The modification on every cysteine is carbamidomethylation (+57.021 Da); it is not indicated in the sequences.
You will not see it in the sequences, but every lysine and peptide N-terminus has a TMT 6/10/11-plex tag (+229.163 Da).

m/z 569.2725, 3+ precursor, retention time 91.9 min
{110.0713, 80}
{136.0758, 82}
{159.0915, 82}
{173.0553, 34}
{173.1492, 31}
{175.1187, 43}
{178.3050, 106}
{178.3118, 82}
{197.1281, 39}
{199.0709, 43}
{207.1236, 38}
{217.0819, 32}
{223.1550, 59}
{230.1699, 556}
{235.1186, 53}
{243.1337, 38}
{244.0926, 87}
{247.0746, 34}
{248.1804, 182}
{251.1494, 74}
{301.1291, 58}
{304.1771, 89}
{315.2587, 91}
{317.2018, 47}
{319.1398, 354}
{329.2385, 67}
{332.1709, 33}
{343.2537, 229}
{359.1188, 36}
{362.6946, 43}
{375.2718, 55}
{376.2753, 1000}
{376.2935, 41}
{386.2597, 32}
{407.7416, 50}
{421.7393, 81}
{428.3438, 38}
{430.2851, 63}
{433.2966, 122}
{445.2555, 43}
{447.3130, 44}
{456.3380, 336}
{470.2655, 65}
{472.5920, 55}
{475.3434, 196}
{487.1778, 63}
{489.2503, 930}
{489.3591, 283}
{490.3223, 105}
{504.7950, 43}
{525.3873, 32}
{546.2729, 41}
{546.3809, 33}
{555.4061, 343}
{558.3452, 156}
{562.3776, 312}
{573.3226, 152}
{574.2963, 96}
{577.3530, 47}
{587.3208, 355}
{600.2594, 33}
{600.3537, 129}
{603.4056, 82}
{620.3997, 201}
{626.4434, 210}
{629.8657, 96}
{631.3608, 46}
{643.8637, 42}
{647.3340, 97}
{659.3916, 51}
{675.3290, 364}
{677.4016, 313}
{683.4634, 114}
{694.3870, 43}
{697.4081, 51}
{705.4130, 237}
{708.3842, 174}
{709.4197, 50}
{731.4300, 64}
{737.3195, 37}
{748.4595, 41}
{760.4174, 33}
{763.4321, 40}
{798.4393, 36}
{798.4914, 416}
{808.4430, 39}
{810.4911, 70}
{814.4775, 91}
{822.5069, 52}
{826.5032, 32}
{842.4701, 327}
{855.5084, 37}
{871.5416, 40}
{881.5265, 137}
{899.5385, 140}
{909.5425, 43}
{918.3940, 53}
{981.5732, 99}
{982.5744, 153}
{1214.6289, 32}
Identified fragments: nothing assigned
Plausible peptides: unknown

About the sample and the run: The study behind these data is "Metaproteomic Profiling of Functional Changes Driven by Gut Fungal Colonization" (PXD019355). The sample under study is from Mus musculus. Conditions of this sample: material: jejunal tissue. The proteins had been digested by trypsin. Tandem mass spectra were obtained on Orbitrap Fusion Lumos by means of HCD fragmentation.